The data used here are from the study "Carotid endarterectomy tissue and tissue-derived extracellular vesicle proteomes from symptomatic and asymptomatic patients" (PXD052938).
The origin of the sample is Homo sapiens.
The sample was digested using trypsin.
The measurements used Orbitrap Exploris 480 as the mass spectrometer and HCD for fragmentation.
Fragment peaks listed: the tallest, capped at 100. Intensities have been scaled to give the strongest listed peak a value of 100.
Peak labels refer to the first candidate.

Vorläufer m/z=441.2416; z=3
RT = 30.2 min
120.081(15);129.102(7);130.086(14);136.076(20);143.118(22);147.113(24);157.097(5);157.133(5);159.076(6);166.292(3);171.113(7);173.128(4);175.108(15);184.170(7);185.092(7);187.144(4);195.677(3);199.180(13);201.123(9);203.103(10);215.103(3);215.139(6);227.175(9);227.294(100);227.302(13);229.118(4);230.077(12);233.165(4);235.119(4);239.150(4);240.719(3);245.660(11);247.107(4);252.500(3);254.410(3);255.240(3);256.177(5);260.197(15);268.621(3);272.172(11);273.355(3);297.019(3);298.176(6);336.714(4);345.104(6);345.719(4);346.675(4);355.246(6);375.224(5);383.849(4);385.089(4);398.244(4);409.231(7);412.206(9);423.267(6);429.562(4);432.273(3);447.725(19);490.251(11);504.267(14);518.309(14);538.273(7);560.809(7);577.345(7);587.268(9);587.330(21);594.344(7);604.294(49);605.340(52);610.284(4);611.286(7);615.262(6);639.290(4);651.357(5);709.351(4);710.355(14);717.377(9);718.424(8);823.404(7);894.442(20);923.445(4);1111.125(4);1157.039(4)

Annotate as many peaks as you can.
y1 +K 147.11, y2 +L 260.20, y3 +D 375.22, y4 +D 490.25, y5 +N 604.29, y6 +L 717.38, b2 +VR 256.18, b3 +V 355.25, b4 +Y 518.31, b5 +S 605.34, b6 +L 718.42, y1-H2O 129.10, y1-NH3 130.09, y5-NH3 587.27, b2-NH3 239.15, b2-NH3(2+) 120.08, b5-H2O 587.33, a5 577.35, int. NDD 345.10, imm(Y) 136.08

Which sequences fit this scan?
1) VRVYSLNDDLK	0.99

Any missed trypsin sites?
1 missed, following R2.

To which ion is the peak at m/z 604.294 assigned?
m/z 604.294 = y5; the last 5 residues (NDDLK), charge 1+.

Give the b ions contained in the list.
b2, b3, b4, b5 and b6.

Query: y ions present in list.
y1, y2, y3, y4, y5 and y6.